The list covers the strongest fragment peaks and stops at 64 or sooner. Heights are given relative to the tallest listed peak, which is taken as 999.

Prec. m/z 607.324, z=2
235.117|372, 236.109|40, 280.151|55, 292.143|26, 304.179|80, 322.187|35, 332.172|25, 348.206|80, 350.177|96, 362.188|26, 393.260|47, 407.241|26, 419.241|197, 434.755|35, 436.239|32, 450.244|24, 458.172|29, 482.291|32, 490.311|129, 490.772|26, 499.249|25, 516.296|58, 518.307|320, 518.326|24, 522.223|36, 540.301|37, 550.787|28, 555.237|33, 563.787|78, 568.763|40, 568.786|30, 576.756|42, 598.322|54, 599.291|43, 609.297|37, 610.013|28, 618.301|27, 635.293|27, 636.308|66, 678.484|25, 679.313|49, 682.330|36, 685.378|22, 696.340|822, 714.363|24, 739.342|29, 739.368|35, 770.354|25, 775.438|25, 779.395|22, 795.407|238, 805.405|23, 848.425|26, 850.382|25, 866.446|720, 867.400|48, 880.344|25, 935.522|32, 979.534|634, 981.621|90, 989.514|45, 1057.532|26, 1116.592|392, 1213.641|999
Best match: PHIAVPTHGER (0.99)
Modified residues: none
Bonds covered: 6 of 10
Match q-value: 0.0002
Source protein: Metal-dependent hydrolase (CCNA_02012, A0A0H3C8R5)
Species: Caulobacter vibrioides
Neutral mass: 1212.633 Da
Residues the ladder does not order: T7-R11
Matched peaks: y5 at 599.291, y6 at 696.340, y7 at 795.407, y8 at 866.446, y9 at 979.534, y10 at 1116.592, b2 at 235.117, b3 at 348.206, b4 at 419.241, b5 at 518.307, y6-NH3 at 679.313, y8-H2O at 848.425, a5 at 490.311, precursor-H2O++ at 598.322, precursor at 1213.641, int(HIA) at 322.187

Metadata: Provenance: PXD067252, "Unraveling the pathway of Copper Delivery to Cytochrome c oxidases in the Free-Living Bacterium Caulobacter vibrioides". The material is from Caulobacter vibrioides NA1000. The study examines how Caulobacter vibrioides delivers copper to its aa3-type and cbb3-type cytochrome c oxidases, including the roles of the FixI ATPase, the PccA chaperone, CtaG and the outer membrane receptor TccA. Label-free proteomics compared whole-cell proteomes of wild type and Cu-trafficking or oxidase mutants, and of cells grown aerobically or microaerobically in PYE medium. The sample: strain: NA1000; material: whole cells. The digestion used trypsin. The experiment used timsTOF Pro as its mass spectrometer.